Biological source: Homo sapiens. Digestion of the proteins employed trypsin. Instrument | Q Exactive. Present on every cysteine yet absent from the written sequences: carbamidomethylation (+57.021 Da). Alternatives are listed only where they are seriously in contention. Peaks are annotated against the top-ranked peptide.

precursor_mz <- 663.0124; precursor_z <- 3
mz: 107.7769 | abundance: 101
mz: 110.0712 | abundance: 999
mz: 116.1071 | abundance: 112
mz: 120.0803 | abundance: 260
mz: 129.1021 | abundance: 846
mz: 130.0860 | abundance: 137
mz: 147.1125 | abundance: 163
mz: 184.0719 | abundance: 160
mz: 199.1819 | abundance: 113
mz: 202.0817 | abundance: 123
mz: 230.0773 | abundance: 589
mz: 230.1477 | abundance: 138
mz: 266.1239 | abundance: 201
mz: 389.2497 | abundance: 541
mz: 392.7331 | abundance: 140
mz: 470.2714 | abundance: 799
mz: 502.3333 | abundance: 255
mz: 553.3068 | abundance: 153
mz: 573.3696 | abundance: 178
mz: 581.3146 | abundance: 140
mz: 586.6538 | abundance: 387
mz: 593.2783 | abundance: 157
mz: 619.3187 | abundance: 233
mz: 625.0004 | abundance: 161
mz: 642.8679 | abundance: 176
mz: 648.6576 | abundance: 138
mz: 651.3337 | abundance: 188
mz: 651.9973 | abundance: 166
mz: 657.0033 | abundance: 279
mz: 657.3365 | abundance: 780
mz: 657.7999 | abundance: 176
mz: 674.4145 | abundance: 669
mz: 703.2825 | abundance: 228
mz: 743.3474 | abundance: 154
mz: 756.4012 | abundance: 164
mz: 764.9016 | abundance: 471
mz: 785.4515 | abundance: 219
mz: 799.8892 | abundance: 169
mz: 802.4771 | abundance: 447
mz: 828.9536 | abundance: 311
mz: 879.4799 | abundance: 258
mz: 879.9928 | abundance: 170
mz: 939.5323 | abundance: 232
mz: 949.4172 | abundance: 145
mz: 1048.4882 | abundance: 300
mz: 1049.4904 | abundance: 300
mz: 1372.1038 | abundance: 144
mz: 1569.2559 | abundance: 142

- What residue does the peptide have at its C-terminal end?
  Lysine, i.e. K.

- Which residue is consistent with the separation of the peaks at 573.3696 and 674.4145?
  Measured gap 101.0449 versus residue mass 101.0477: a match to threonine (T).

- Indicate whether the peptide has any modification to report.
  Yes, report a diglycine remnant of ubiquitin on K15.

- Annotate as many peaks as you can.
  110.0712 (immonium H); 120.0803 (immonium F); 129.1021 (y1-H2O); 130.0860 (y1-NH3); 147.1125 (y1); 202.0817 (a2); 230.0773 (b2); 230.1477 (TK internal); 266.1239 (HQ internal); 389.2497 (y2); 392.7331 (y6-H2O²⁺); 470.2714 (y7²⁺); 502.3333 (y3); 573.3696 (y4); 586.6538 (y14³⁺); 593.2783 (b10²⁺); 625.0004 (y15³⁺); 642.8679 (y10²⁺); 657.0033 (p-H2O³⁺); 657.3365 (p-NH3³⁺); 674.4145 (y5); 703.2825 (b6); 743.3474 (b13²⁺); 756.4012 (y12-NH3²⁺); 764.9016 (y12²⁺); 785.4515 (y6-NH3); 799.8892 (b14²⁺); 802.4771 (y6); 828.9536 (y13²⁺); 879.4799 (y14²⁺); 939.5323 (y7); 949.4172 (b8); 1048.4882 (b9); 1049.4904 (b9 iso1)

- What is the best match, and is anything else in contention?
  NDTKEDVFVHQTAIK(+114.04)K
Match confidence: secure
Other contenders: none